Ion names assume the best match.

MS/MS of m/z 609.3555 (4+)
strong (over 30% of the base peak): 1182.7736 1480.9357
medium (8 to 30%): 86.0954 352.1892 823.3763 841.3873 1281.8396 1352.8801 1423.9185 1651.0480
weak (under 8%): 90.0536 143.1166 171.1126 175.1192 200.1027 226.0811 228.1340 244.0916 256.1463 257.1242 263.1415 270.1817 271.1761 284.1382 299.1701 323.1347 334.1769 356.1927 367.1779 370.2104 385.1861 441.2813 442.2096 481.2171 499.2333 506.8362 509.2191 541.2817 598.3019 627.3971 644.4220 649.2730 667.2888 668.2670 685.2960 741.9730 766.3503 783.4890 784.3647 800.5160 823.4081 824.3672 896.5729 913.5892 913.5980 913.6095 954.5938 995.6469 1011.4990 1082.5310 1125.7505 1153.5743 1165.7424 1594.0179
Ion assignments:
* 175.1192 = y1+
* 644.4220 = y5+
* 800.5160 = y7+
* 913.5980 = y8+
* 506.8362 = y9++
* 1125.7505 = y10+
* 1182.7736 = y11+
* 1281.8396 = y12+
* 1352.8801 = y13+
* 1423.9185 = y14+
* 1480.9357 = y15+
* 1594.0179 = y16+
* 1651.0480 = y17+
* 954.5938 = y20++
* 244.0916 = b2+
* 685.2960 = b6+
* 784.3647 = b7+
* 841.3873 = b8+
* 1011.4990 = b10+
* 1082.5310 = b11+
* 1153.5743 = b12+
* 627.3971 = y5-NH3+
* 783.4890 = y7-NH3+
* 896.5729 = y8-NH3+
* 995.6469 = y9-NH3+
* 1165.7424 = y11-NH3+
* 226.0811 = b2-H2O+
* 323.1347 = b3-H2O+
* 509.2191 = b4-H2O+
* 667.2888 = b6-H2O+
* 668.2670 = b6-NH3+
* 766.3503 = b7-H2O+
* 823.3763 = b8-H2O+
* 824.3672 = b8-NH3+
* 143.1166 = int(GI-CO)
* 171.1126 = int(GI)
* 200.1027 = int(GAA)
* 228.1340 = int(GIG)
* 256.1463 = int(PW-CO)
* 270.1817 = int(VGI)
* 284.1382 = int(PW)
* 299.1701 = int(GIGA)
* 367.1779 = int(PWT-H2O)
* 385.1861 = int(PWT)
* 442.2096 = int(PWTG)
* 499.2333 = int(NPWT)
* 541.2817 = int(PWTGV)
* 598.3019 = int(PWTGVG)
* 86.0954 = Imm-L/I
Peptide: ENPWTGVGIGAAVGLVLGVLLSRR
Confidence: 0.99
Mods: none
Chemical formula: C110H184N32O30
Intensity explained: 90%
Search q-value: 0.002
Order not shown by the fragments: E1-N2, P3-W4, T5-G6, G18-V19, L20-R23

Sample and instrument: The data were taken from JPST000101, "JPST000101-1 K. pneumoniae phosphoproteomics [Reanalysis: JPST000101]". Sample from Klebsiella pneumoniae. Sample details: extract: phosphopeptide enrichment. Proteolysis was carried out with trypsin. The spectra were recorded on TripleTOF 5600.